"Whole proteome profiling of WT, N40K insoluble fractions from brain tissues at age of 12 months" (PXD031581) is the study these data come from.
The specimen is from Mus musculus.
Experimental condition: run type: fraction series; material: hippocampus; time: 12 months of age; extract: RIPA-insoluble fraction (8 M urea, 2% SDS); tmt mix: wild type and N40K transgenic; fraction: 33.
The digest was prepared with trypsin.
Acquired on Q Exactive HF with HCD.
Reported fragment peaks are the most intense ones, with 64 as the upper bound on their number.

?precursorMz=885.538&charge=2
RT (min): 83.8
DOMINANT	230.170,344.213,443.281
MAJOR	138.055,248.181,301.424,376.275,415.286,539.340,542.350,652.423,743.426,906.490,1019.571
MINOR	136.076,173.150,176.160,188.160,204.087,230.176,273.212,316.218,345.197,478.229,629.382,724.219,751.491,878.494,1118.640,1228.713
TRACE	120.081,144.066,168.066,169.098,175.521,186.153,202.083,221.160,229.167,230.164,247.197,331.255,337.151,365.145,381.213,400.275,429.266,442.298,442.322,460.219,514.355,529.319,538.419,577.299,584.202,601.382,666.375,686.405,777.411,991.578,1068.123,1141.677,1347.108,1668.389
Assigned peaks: Imm-Y 136.076, internal SGG 202.083, tag ion 230.170, a1 316.218, b1 344.213, internal SGGY 365.145, y1 376.275, a2 415.286, b2 443.281, a3 514.355, y2 539.340, b3 542.350, b4 629.382, y3 652.423, b5 686.405, b6 743.426, y4 751.491, a7 878.494, b7 906.490, a8 991.578, b8 1019.571, b9 1118.640, y8 1141.677, y9 1228.713
Best match: [+229.1629]-NVVSGGYLVLYK[+229.1629] - firm
Mods: a TMT 6/10/11-plex tag on the N-terminus and a TMT 6/10/11-plex tag on K12
Elemental formula: C78[13C]8H138N16[15N]2O21
Explained intensity: 72%
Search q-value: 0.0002
Source protein: Dual E2 ubiquitin-conjugating enzyme/E3 ubiquitin-protein ligase BIRC6 (Birc6, O88738)
Position in protein: 822-833
Observed mass: 1769.061 Da